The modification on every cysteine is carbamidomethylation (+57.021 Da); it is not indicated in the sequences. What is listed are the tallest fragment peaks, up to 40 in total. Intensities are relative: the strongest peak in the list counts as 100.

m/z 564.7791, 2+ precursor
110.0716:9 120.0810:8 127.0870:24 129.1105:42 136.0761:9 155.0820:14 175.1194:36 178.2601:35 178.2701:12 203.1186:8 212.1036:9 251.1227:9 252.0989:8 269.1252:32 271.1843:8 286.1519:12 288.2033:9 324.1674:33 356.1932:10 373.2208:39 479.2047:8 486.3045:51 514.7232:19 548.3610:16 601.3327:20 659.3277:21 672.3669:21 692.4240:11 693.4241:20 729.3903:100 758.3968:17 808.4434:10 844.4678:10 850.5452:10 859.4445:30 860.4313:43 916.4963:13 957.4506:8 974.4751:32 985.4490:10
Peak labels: 175.1194 y1 +R | 373.2208 y3 +PT | 486.3045 y4 +I | 601.3327 y5 +D | 672.3669 y6 +A | 729.3903 y7 +G | 860.4313 y8 +M | 974.4751 y9 +N | 155.0820 b2 +GP | 269.1252 b3 +N | 356.1932 y3-NH3 | 957.4506 y9-NH3 | 252.0989 b3-NH3 | 127.0870 a2 | 212.1036 internal-PN
Best hit: GPNMGADIPTR (99%)
Molecular formula: C46H77N15O16S
Mass error: +3.8 ppm
Matched intensity: 54%
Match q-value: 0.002
From protein: Uronate isomerase (uxaC, Q2KE20)
Residues: 324-334
Protein's organism: Rhizobium etli
Precursor neutral mass: 1127.544 Da
Order not shown by the fragments: G1-P2, P9-T10

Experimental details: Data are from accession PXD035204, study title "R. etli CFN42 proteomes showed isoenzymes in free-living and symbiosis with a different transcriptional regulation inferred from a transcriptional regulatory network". The sample originates from Rhizobium etli CFN 42. The sample: strain: CFN42; material: free-living cells; setting: free-living culture; time: 6 h growth; medium: minimal medium with ammonium chloride and succinate. The proteins were cleaved with trypsin. Setup: LTQ, HCD.